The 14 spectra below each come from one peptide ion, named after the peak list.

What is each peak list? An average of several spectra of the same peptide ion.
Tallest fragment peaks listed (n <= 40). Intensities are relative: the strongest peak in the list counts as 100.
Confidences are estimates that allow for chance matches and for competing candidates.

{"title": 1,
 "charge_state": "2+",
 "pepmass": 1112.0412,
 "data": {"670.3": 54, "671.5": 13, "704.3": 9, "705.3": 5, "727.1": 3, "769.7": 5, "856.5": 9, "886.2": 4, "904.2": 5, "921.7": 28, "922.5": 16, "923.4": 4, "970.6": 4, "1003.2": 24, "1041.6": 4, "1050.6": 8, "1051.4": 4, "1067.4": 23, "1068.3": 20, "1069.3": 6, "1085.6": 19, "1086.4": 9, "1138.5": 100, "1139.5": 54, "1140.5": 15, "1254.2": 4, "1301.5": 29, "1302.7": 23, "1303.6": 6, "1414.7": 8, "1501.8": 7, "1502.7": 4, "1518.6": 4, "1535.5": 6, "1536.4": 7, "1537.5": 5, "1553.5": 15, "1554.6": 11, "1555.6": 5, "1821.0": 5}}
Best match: SMYPDQSLYPANSVPAVVER - secure, 99%
Peaks accounted for: y11+ 1138.5 | y6+ 670.3 | y11+ M+1 1139.5 | y12+ 1301.5 | y17++ 921.7 | y18++ 1003.2 | b9-H2O+ 1067.4 | y12+ M+1 1302.7 | b9+ 1085.6 | b14+ 1553.5 | b14+ M+1 1554.6 | b9+ M+1 1086.4 | y8+ 856.5 | b6-H2O+ 704.3 | y13+ 1414.7 | y14+ 1501.8 | b14-H2O+ 1535.5 | b8-H2O+ 904.2 | b17+ 1821.0 | y14+ M+1 1502.7 | y9+ 970.6 | y10+ 1041.6

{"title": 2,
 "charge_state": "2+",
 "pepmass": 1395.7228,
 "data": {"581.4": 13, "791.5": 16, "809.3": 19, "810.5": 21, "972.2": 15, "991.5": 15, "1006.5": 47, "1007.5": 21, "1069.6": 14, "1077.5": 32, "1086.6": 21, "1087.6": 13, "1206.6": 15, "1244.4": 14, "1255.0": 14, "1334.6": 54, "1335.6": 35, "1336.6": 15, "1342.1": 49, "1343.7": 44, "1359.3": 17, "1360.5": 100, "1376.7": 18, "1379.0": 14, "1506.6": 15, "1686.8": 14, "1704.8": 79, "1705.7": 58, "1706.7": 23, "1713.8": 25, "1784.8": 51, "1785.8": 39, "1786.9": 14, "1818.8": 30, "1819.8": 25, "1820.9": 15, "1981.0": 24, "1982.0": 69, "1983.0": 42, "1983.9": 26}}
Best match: SPVLLALDYNPTGDKEAPVYAC(+57.02)LVGK - probable, 90%
Peaks accounted for: y16+ 1704.8 | y18+ 1982.0 | y16+ M+1 1705.7 | y12+ 1334.6 | b17+ 1784.8 | y9+ 1006.5 | y18+ M+1 1983.0 | b17+ M+1 1785.8 | y12+ M+1 1335.6 | y10+ 1077.5 | y17+ 1818.8 | y17+ M+1 1819.8 | b16+ 1713.8 | b19+ 1981.0 | y9+ M+1 1007.5 | y7+ 810.5 | b10+ 1086.6 | b8+ 809.3 | b8-H2O+ 791.5 | y18++ or b19++ 991.5 | y11+ 1206.6 | y14+ 1506.6 | b10-NH3+ 1069.6 | y16-H2O+ 1686.8 | b10+ M+1 1087.6 | b6+ 581.4

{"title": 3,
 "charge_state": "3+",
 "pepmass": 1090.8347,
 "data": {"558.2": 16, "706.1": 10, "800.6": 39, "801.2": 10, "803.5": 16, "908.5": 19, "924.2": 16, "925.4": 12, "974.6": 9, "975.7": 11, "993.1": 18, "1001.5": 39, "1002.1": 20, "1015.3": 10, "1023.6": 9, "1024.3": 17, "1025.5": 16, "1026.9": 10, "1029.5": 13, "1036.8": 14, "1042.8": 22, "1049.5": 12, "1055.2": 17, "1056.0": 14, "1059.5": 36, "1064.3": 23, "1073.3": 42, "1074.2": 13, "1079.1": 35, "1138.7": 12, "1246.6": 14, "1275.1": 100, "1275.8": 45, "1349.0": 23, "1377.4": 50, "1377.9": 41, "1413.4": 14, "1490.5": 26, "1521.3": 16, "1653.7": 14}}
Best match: QTGC(+57.02)AGFGYVLDSVSEPDKDDLLFEHDGAK - probable, 90%
Peaks accounted for: y23++ 1275.1 | y25++ 1377.4 | y14++ 800.6 | y18++ 1001.5 | b20++ 1064.3 | y24++ 1349.0 | y16++ 908.5 | b20-H2O++ 1055.2 | b10-NH3+ 1024.3 | b6-NH3+ 558.2 | y28++ 1521.3 | y7+ 803.5 | b16-H2O+ 1653.7 | y22++ 1246.6 | y9+ 1029.5

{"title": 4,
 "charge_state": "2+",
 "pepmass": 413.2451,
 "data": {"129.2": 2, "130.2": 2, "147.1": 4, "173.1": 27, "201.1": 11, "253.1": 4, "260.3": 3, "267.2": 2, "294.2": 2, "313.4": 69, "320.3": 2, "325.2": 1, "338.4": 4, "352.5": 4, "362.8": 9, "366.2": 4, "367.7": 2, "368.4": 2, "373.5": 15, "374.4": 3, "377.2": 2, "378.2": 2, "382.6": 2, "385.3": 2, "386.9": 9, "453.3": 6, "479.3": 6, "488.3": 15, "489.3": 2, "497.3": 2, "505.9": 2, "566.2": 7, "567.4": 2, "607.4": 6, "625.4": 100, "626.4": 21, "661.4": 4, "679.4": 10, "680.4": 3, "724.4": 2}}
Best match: TVHDILK - secure, 99%
Peaks accounted for: y5+ 625.4 | y5++ 313.4 | a2+ 173.1 | y5+ M+1 626.4 | y3+ 373.5 | y4+ 488.3 | b2+ 201.1 | b6+ 679.4 | y6++ 362.8 | b5+ 566.2 | b4+ 453.3 | y5-H2O+ 607.4 | b6-H2O+ 661.4 | b3+ 338.4 | y1+ 147.1 | y3+ M+1 374.4 | b6+ M+1 680.4 | y2+ 260.3 | y1-H2O+ 129.2 | b3-H2O+ 320.3 | y4+ M+1 489.3

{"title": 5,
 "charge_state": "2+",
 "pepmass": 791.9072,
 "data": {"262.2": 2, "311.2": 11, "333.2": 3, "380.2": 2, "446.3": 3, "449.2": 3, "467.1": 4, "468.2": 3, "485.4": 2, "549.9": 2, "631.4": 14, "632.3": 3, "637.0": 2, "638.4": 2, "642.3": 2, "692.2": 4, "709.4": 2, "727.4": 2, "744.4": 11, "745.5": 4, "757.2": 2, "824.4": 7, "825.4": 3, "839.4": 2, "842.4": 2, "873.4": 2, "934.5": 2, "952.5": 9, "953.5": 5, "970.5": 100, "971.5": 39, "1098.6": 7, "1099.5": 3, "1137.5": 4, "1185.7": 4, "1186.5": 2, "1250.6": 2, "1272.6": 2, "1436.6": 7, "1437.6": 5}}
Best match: Q(-17.03)AQSSKPEIGQLADK - secure, 99%
Peaks accounted for: y9+ 970.5 | y9+ M+1 971.5 | y6+ 631.4 | y7+ 744.4 | b3+ 311.2 | b9+ 952.5 | b14+ 1436.6 | y10+ 1098.6 | b14+ M+1 1437.6 | b5-H2O+ 467.1 | b11+ 1137.5 | y7+ M+1 745.5 | y11+ 1185.7 | y4+ 446.3 | y6+ M+1 632.3 | y3+ 333.2 | y10+ M+1 1099.5 | y8+ 873.4 | y12++ 637.0 | b9-H2O+ 934.5 | b8+ 839.4 | y11+ M+1 1186.5 | y10++ 549.9 | b5+ 485.4 | y2+ 262.2 | b4-H2O+ 380.2 | y7-NH3+ 727.4 | b12+ 1250.6

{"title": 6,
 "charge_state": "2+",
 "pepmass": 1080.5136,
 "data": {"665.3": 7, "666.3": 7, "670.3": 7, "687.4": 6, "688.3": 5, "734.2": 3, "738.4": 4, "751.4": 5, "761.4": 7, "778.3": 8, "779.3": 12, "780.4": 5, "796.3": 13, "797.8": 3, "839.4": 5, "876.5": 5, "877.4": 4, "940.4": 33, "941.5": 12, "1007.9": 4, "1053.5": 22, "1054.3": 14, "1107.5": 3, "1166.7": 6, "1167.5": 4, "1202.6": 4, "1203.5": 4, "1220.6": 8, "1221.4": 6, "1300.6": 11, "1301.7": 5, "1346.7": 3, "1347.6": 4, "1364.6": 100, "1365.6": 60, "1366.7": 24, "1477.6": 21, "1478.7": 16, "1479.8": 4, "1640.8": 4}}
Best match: SGC(+57.02)TNYLPTLITTSDELM(+15.99)K - probable, 90%
Peaks accounted for: y12+ 1364.6 | y12+ M+1 1365.6 | y8+ 940.4 | y9+ 1053.5 | y13+ 1477.6 | y13+ M+1 1478.7 | y9+ M+1 1054.3 | b7+ 796.3 | b7-NH3+ 779.3 | y8+ M+1 941.5 | b11+ 1220.6 | b7-H2O+ 778.3 | b6-NH3+ 666.3 | b6-H2O+ 665.3 | b11+ M+1 1221.4 | y10+ 1166.7 | y7+ 839.4 | b7-NH3+ M+1 780.4 | b11-NH3+ 1203.5 | y6+ 738.4 | y10+ M+1 1167.5 | b11-H2O+ 1202.6 | y14+ 1640.8 | y12-NH3+ 1347.6 | y12-H2O+ 1346.7 | b10+ 1107.5

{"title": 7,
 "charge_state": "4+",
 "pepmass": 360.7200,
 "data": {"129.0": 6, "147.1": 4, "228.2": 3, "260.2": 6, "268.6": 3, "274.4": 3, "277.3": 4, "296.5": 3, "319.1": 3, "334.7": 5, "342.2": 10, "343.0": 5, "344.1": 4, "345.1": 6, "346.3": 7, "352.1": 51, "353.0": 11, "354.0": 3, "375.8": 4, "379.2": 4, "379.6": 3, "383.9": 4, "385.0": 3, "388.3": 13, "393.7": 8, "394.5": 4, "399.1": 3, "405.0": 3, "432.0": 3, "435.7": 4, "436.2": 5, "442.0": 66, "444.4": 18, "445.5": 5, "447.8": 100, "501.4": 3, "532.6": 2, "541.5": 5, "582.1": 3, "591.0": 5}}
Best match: VKNPNTGKEIVIK - secure, 99%
Peaks accounted for: y12+++ 447.8 | y8++ 444.4 | b3+ 342.2 | y7++ 393.7 | y2+ 260.2 | y1+ 147.1 | b2+ 228.2 | y9++ 501.4

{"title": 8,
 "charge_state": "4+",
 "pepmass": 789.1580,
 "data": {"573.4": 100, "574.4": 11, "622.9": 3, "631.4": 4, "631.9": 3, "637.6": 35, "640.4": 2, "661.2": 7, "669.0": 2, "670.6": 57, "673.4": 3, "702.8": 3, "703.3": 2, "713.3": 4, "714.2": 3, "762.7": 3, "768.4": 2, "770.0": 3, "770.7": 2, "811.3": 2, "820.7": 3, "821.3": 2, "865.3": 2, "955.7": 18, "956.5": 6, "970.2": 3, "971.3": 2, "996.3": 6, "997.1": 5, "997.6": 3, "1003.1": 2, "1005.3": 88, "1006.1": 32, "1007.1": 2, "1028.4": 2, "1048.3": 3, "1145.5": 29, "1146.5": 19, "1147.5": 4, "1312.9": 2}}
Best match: NPPAGEEEFLLDLLTNRVPPGVDEAAYVK - probable, 90%
Peaks accounted for: y11++ 573.4 | b18++ 1005.3 | y11+ 1145.5 | y11+ M+1 1146.5 | b17++ 955.7 | b14++ 770.0 | y12++ 622.9 | y16++ 865.3

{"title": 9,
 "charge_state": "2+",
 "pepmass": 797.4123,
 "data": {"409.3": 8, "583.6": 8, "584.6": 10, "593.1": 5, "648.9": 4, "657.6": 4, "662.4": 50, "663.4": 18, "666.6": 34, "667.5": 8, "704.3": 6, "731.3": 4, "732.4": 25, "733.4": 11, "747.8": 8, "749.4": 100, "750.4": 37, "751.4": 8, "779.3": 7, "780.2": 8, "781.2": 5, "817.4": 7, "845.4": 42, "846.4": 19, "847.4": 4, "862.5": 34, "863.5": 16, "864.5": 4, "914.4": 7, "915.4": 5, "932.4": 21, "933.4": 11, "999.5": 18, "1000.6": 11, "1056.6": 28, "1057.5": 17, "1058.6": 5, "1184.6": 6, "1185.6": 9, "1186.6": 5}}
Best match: VYFQGHISPGVYAR - secure, 99%
Peaks accounted for: y7+ 749.4 | y6+ 662.4 | b7+ 845.4 | y7+ M+1 750.4 | y8+ 862.5 | y12++ 666.6 | y10+ 1056.6 | b6+ 732.4 | b8+ 932.4 | b7+ M+1 846.4 | y9+ 999.5 | y6+ M+1 663.4 | y10+ M+1 1057.5 | y8+ M+1 863.5 | b8+ M+1 933.4 | b6+ M+1 733.4 | y9+ M+1 1000.6 | b11+ 1185.6 | y3+ 409.3 | y13++ 747.8 | a7+ 817.4 | b8-H2O+ 914.4 | a6+ 704.3 | y11+ 1184.6 | b11+ M+1 1186.6 | y7-H2O+ 731.3

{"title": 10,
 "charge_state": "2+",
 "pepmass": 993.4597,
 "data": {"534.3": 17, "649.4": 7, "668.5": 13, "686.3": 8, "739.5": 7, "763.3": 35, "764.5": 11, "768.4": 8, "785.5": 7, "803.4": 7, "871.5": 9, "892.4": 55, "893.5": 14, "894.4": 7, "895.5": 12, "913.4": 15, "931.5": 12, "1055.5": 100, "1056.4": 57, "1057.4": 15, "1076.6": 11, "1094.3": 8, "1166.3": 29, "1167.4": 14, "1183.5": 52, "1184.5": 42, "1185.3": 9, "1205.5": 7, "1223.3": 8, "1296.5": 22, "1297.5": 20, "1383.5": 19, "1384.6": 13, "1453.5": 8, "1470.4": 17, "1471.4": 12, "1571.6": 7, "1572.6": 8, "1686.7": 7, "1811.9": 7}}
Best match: VSIDTSSLQYENDDLMR - secure, 99%
Peaks accounted for: y8+ 1055.5 | y8+ M+1 1056.4 | y7+ 892.4 | y9+ 1183.5 | y9+ M+1 1184.5 | y6+ 763.3 | y10+ 1296.5 | y10+ M+1 1297.5 | y11+ 1383.5 | y4+ 534.3 | b9-H2O+ 913.4 | y7+ M+1 893.5 | y11+ M+1 1384.6 | b9+ 931.5 | b10-H2O+ 1076.6 | y13+ M+1 1572.6 | y14+ 1686.7 | y5+ 649.4 | b16+ 1811.9 | y13+ 1571.6 | b8+ 803.4 | b11-H2O+ 1205.5 | b8-H2O+ 785.5

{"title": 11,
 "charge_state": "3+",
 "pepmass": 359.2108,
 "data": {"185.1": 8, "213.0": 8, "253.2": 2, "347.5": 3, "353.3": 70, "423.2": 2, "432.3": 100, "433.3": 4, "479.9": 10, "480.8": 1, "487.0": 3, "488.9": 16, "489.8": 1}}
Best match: VLTQEMVKK - probable, 90%
Peaks accounted for: y7++ 432.3 | precursor-H2O+++ 353.3 | y8++ 488.9 | y8-H2O++ 479.9 | b2+ or b4-H2O++ 213.0 | a2+ 185.1 | y7-H2O++ 423.2 | y4++ 253.2

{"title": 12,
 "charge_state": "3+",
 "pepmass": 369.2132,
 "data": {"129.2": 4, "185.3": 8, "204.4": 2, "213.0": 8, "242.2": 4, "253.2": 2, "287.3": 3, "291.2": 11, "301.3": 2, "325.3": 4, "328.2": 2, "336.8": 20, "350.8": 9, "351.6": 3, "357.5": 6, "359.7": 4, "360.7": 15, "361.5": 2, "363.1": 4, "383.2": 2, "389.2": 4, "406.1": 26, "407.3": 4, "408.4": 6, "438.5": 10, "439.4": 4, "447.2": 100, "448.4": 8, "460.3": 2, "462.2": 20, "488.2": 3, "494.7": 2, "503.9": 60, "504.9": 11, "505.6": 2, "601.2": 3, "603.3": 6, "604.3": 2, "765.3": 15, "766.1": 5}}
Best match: VLKPYVDSGK - secure, 99%
Peaks accounted for: y8++ 447.2 | y9++ 503.9 | y4+ 406.1 | y7+ 765.3 | y3+ 291.2 | b6++ 350.8 | b2+ 213.0 | b7++ 408.4 | y4+ M+1 407.3 | b5+ 601.2 | y5-NH3+ 488.2 | y5++ 253.2 | y7++ 383.2

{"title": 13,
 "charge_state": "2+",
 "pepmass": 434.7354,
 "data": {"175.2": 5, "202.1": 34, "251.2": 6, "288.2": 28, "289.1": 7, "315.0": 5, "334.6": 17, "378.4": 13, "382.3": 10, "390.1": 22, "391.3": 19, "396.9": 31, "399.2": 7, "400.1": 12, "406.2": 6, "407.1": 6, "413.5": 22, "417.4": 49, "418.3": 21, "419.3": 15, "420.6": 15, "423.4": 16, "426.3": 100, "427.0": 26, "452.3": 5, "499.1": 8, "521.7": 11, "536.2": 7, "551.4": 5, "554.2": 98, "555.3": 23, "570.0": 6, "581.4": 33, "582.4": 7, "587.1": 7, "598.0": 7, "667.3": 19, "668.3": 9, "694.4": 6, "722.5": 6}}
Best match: SNIHELR - secure, 99%
Peaks accounted for: y4+ 554.2 | y3+ 417.4 | b2+ 202.1 | b5+ 581.4 | y2+ 288.2 | y4+ M+1 555.3 | y5+ 667.3 | y5+ M+1 668.3 | y4-H2O+ 536.2 | b5+ M+1 582.4 | y3-H2O+ 399.2 | b6+ 694.4 | b3+ 315.0 | y1+ 175.2 | b4+ 452.3

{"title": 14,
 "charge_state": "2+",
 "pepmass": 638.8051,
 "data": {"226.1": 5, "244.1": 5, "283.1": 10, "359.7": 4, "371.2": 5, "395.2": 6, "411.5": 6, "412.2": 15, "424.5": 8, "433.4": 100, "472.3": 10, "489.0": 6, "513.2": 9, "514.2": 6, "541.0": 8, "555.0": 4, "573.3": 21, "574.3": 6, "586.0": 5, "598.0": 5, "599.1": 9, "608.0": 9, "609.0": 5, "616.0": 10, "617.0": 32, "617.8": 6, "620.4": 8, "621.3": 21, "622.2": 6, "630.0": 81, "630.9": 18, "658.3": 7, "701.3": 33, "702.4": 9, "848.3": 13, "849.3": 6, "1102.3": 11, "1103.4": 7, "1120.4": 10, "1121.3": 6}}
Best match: Q(-17.03)GNEFGATTGRR - secure, 99%
Peaks accounted for: y8++ 433.4 | precursor-H2O++ 630.0 | y7-NH3+ 701.3 | y5-NH3+ 573.3 | b4+ 412.2 | y8-NH3+ 848.3 | b11+ 1102.3 | b3+ 283.1 | b6+ 616.0 | y4-NH3+ 472.3 | y7-NH3+ M+1 702.4 | b6-NH3+ 599.1 | b5-H2O+ 541.0 | b11+ M+1 1103.4 | y5-NH3+ M+1 574.3 | b4-NH3+ 395.2 | y8-NH3+ M+1 849.3 | y3-NH3+ 371.2 | b6-H2O+ 598.0 | y7++ 359.7 | y10++ 555.0

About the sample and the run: Species of origin: Escherichia coli. Ion dissociation was performed by CID. The fragment scans are low resolution (about ±0.5 m/z).